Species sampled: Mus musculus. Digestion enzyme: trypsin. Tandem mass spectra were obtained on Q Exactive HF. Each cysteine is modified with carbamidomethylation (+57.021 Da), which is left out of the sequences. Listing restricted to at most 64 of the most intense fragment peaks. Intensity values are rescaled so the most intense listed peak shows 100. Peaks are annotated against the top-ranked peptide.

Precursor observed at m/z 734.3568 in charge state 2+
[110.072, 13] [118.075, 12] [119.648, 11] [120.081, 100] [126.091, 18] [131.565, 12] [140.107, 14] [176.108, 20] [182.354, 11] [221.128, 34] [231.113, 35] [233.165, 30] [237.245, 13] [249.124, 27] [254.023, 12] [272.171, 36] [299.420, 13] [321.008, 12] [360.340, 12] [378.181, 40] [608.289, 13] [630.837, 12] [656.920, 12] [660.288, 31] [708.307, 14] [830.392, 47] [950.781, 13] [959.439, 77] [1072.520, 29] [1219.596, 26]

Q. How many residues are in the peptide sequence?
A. Its length is 11 residues.

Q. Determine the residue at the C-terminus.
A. R (arginine).

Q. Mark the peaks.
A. 120.081: F immonium; 959.439: y_7; 830.392: y_6; 378.181: b_3-H2O; 272.171: y_2; 231.113: b_2-H2O; 221.128: a_2; 660.288: y_5; 1072.520: y_8; 249.124: b_2; 1219.596: y_9; 126.091: K(ac)-NH3 immonium

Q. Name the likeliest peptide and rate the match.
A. FTFIEK[+42.0106]CNNPR (confidence 0.99)